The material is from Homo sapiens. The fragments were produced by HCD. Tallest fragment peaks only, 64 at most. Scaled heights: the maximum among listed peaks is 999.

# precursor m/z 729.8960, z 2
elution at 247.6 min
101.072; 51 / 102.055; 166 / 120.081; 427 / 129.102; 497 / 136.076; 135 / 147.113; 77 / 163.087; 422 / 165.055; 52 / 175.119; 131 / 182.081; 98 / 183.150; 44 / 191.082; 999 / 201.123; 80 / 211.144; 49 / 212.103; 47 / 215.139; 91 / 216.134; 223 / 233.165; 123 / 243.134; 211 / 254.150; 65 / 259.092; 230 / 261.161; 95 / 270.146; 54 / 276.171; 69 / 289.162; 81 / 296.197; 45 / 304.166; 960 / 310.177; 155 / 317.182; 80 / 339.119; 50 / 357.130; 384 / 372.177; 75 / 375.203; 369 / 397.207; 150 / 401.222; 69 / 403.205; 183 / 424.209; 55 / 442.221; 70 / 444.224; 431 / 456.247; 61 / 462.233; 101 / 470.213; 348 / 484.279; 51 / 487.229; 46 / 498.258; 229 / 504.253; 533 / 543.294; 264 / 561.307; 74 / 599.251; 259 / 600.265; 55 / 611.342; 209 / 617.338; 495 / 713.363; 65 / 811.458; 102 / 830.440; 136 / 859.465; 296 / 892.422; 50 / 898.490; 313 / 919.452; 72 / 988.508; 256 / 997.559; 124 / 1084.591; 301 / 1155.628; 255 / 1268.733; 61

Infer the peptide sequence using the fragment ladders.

With a charge of 2+, the precursor at m/z 729.8960 amounts to 1457.777 Da as a neutral molecule.

The y-ion series, read from the C-terminus, with a start of 19.018 (water plus a proton):
y1 182.081: +163.063 = Y
y2 310.177: +128.096 = K
y3 397.207: +87.030 = S
y4 498.258: +101.051 = T
y5 611.342: +113.084 = L/I
y7 811.458: +200.116 = a gap that fits L/I + S, or T + V (order open)
y8 898.490: +87.032 = S
y9 997.559: +99.069 = V
y10 1084.591: +87.032 = S
y11 1155.628: +71.037 = A
Gap between the last y ion and the whole peptide (MH+): 303.16 = a gap that fits F + R (order open)

b ions read from the N-terminal end; the starting point is a proton (1.007):
b1 191.082: +190.075 = F with the terminal +43.01
b2 304.166: +113.084 = L/I
b3 375.203: +71.037 = A
b4 462.233: +87.030 = S
b5 561.307: +99.074 = V

Partial sequence: [+43.0058]-FLASVS{200.116}LTSKY. Mass does not tell L from I, so L stands for either.

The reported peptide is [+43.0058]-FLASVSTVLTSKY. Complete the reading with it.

TV accounts for the 200.116 gap (calc. 200.116).
The whole peptide comes to 1457.777 Da, against 1457.777 measured.

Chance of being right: 99%
Peak identities: 120.081 [imm. F] | 136.076 [imm. Y] | 163.087 [a(1)] | 182.081 [y(1)] | 191.082 [b(1)] | 201.123 [int. TV] | 215.139 [int. LT] | 216.134 [int. SK] | 276.171 [a(2)] | 304.166 [b(2)] | 310.177 [y(2)] | 317.182 [int. TSK] | 375.203 [b(3)] | 397.207 [y(3)] | 444.224 [b(4)-H2O] | 462.233 [b(4)] | 498.258 [y(4)] | 543.294 [b(5)-H2O] | 561.307 [b(5)] | 611.342 [y(5)] | 811.458 [y(7)] | 830.440 [b(8)-H2O] | 898.490 [y(8)] | 997.559 [y(9)] | 1084.591 [y(10)] | 1155.628 [y(11)]